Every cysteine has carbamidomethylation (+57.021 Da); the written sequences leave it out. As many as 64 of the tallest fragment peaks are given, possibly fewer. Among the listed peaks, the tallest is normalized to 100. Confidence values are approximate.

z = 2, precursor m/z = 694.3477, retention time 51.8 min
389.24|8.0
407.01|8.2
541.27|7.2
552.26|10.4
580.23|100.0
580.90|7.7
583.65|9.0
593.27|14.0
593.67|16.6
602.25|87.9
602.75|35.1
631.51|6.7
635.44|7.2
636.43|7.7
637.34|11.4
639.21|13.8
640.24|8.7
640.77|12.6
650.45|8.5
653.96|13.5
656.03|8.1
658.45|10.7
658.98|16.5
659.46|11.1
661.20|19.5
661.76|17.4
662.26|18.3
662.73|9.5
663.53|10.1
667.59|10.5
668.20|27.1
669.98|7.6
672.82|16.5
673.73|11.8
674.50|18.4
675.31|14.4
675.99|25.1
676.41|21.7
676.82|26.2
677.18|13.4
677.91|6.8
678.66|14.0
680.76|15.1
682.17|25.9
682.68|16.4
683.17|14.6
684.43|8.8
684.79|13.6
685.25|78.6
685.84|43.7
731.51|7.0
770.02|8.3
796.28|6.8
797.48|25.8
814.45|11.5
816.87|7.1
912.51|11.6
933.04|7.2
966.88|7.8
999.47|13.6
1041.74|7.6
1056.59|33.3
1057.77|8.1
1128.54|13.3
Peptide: ALFGSDGTSTLYR 99%
Modified residues: none; Matched intensity: 28%; Measured neutral mass: 1386.681 Da; Order taken from the database: G7-T8, T10-R13
Ions assigned: 389.24 is b4; 552.26 is y4; 602.25 is y11(2+); 639.21 is y5; 658.98 is y12(2+); 685.25 is precursor-18(2+); 731.51 is b8-18; 797.48 is y7; 912.51 is y8; 999.47 is y9; 1056.59 is y10; 1057.77 is y10 isotope

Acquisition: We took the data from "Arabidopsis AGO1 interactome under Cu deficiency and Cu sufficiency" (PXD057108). The sample was taken from Arabidopsis thaliana. Proteolytic enzyme: trypsin. The spectra come from Orbitrap Fusion, and fragmentation was by CID. Fragment tolerance: 0.5 m/z.